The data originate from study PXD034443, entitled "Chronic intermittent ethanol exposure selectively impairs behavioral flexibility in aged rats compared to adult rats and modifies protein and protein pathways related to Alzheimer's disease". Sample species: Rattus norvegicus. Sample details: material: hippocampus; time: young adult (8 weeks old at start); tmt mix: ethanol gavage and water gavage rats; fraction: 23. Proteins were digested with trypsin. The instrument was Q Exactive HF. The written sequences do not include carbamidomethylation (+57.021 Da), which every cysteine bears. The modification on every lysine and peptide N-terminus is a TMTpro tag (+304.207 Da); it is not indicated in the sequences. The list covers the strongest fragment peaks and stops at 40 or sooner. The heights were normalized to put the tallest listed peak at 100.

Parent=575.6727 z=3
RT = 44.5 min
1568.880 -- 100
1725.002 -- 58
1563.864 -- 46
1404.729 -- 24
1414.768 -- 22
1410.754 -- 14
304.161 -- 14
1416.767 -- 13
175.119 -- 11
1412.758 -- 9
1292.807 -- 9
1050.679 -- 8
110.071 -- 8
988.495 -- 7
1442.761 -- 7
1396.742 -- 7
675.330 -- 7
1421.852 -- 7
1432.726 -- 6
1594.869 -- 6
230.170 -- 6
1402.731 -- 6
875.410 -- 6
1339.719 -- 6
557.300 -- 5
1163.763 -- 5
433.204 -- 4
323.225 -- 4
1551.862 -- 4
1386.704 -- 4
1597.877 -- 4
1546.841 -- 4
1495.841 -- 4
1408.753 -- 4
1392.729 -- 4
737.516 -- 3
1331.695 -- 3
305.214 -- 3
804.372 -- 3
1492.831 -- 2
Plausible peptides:
1. KIAELEEER (99%)
Modified residues: only the fixed ones
Mass error: -0.2 ppm
Bond coverage: 8 of 8
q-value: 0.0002
Source protein: Microtubule-associated protein 1B (Map1b, P15205)
Location: 327-335
Taxon: Rattus norvegicus
Peak annotations:
1568.880 -- 100 <n/a>
1725.002 -- 58 <precursor>
1563.864 -- 46 <n/a>
1404.729 -- 24 <n/a>
1414.768 -- 22 <n/a>
1410.754 -- 14 <n/a>
304.161 -- 14 <y(2)>
1416.767 -- 13 <n/a>
175.119 -- 11 <y(1)>
1412.758 -- 9 <n/a>
1292.807 -- 9 <b(6)>
1050.679 -- 8 <b(4)>
110.071 -- 8 <n/a>
988.495 -- 7 <y(8)>
1442.761 -- 7 <n/a>
1396.742 -- 7 <n/a>
675.330 -- 7 <y(5)>
1421.852 -- 7 <b(7)>
1432.726 -- 6 <n/a>
1594.869 -- 6 <n/a>
230.170 -- 6 <n/a>
1402.731 -- 6 <n/a>
875.410 -- 6 <y(7)>
1339.719 -- 6 <n/a>
557.300 -- 5 <n/a>
1163.763 -- 5 <b(5)>
433.204 -- 4 <y(3)>
323.225 -- 4 <n/a>
1551.862 -- 4 <n/a>
1386.704 -- 4 <n/a>
1597.877 -- 4 <n/a>
1546.841 -- 4 <n/a>
1495.841 -- 4 <n/a>
1408.753 -- 4 <n/a>
1392.729 -- 4 <n/a>
737.516 -- 3 <b(1)>
1331.695 -- 3 <n/a>
305.214 -- 3 <whole tag>
804.372 -- 3 <y(6)>
1492.831 -- 2 <n/a>